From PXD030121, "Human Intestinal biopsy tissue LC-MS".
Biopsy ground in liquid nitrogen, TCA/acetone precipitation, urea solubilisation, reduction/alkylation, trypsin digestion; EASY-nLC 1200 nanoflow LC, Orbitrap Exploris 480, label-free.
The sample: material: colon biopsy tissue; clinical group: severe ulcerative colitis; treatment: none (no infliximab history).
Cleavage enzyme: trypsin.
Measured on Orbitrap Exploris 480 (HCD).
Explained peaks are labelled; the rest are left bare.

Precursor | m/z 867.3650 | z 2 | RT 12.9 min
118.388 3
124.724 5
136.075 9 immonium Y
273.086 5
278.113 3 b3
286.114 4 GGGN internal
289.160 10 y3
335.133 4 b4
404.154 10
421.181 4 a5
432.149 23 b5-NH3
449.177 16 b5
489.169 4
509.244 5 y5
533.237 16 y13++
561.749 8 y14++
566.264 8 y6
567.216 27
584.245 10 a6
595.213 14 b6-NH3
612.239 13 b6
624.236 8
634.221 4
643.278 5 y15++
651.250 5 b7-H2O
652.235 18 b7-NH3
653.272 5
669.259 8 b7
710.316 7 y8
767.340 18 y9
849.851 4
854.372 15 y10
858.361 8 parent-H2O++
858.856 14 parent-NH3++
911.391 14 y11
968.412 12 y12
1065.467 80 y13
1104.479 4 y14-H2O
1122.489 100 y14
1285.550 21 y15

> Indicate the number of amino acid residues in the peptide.
20 residues.

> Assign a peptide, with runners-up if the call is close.
YGGGNYGPGGSGGSGGYGGR
Certainty: secure